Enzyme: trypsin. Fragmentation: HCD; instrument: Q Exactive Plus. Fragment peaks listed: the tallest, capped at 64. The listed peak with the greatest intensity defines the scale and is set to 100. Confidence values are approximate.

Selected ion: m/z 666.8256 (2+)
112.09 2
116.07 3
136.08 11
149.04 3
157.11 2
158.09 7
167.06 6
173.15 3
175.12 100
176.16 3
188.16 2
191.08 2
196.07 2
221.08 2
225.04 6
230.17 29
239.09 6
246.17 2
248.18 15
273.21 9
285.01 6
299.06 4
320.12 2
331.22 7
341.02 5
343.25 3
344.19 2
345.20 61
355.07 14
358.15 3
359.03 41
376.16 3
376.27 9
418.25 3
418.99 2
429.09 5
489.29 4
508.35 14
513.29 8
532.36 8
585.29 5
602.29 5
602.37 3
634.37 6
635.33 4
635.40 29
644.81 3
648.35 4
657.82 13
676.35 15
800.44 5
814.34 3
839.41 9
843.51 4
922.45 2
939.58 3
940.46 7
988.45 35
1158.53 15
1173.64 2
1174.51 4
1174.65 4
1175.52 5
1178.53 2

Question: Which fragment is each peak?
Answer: 175.12 y1, 988.45 y7, 345.20 b1, 513.29 b3, 676.35 b4, 839.41 b5, 940.46 b6, 1158.53 b7, 157.11 y1-H2O, 158.09 y1-NH3, 376.16 y2-NH3, 922.45 b6-H2O, 648.35 a4, 657.82 precursor-H2O++, 320.12 int. TW(+31.99), 814.34 int. PAYYTW(+31.99), 112.09 imm R-NH3, 136.08 imm Y, 230.17 intact tag

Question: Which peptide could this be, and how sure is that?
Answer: (+229.16)-DPAYYTW(+31.99)R (prob. 0.90)

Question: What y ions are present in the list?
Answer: y1 and y7.

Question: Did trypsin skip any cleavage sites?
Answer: None present.

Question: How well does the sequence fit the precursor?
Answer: The mass error is +1.3 ppm, as the calculated m/z is 666.8247.